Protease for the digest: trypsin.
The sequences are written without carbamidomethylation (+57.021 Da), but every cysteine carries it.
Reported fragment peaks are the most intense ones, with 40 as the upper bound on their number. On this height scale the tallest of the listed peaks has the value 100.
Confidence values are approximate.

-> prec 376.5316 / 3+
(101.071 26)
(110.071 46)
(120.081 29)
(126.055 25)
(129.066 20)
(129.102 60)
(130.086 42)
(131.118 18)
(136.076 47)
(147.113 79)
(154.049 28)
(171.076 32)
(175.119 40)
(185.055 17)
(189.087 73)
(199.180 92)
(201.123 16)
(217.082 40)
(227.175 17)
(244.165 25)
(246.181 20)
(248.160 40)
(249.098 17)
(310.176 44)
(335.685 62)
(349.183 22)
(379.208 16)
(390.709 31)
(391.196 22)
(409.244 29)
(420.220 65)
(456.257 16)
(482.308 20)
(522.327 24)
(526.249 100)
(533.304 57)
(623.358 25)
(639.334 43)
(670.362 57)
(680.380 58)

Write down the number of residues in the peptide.
Residues: 10.

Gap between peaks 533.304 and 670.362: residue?
gap=137.058; residue=histidine (H); residue mass=137.059

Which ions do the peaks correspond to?
| m/z | ion |
|---|---|
| 101.071 | imm. Q |
| 110.071 | imm. H |
| 175.119 | y1 |
| 189.087 | a2 |
| 217.082 | b2 |
| 335.685 | y6^2 |
| 349.183 | y3 |
| 379.208 | LQH internal |
| 390.709 | y7-18^2 |
| 420.220 | y4 |
| 456.257 | y8^2 |
| 533.304 | y5 |
| 670.362 | y6 |

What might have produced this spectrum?
SELQHLASSR
Probability: 99%

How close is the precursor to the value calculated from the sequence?
Computed m/z 376.5316, giving -0.1 ppm error.

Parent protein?
Lactase/phlorizin hydrolase (Lct, F8VPT3), residues 1179 to 1188.